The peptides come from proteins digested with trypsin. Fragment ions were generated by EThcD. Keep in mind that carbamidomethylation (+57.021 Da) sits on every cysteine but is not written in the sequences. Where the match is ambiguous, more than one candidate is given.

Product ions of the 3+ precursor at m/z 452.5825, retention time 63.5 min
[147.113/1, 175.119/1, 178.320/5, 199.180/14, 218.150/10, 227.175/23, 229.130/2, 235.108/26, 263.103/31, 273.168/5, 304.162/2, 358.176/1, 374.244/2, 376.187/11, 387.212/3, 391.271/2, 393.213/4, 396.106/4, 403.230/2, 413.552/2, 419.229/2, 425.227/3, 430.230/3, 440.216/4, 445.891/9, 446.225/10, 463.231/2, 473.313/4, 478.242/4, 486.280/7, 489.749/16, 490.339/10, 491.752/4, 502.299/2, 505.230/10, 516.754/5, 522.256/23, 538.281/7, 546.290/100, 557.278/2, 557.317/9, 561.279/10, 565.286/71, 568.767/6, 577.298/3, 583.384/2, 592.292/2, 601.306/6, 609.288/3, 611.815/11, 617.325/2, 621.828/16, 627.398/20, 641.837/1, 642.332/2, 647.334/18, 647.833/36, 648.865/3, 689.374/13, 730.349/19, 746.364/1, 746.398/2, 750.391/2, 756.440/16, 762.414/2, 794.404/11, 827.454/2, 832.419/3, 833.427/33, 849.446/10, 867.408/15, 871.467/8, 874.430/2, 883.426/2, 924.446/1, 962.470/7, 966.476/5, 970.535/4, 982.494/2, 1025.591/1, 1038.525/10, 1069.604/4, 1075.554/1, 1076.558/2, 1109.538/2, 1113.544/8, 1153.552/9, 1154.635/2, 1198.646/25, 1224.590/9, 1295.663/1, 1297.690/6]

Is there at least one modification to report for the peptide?
No, there is none to report.

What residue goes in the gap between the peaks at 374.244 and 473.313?
gap=99.069; residue=valine (V); residue mass=99.068

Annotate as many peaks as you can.
m/z 175.119: y1 +R
m/z 304.162: y2 +E
m/z 403.230: y3 +V
m/z 502.299: y4 +V
m/z 617.325: y5 +D
m/z 746.364: y6 +E
m/z 883.426: y7 +H
m/z 982.494: y8 +V
m/z 491.752: y8^2+
m/z 565.286: y9^2+ +F
m/z 621.828: y10^2+ +L
m/z 387.212: z3 +VER
m/z 486.280: z4 +V
m/z 601.306: z5 +D
m/z 730.349: z6 +E
m/z 867.408: z7 +H
m/z 966.476: z8 +V
m/z 1113.544: z9 +F
m/z 557.278: z9^2+
m/z 227.175: b2 +IL
m/z 374.244: b3 +F
m/z 473.313: b4 +V
m/z 391.271: c3 +ILF
m/z 490.339: c4 +V
m/z 627.398: c5 +H
m/z 756.440: c6 +E
m/z 871.467: c7 +D
m/z 970.535: c8 +V
m/z 1069.604: c9 +V
m/z 1198.646: c10 +E
m/z 199.180: a2

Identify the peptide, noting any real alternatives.
ILFVHEDVVER - confident, 99%
Further peaks fit a co-eluting peptide: DFLESGKFPDAK/3 at m/z 451.89, with y1 147.113, y2 218.150, b2 263.103, b3 376.187, y4 430.230, b4 505.230, y5 577.298, y7 762.414, y8 849.446, b8 924.446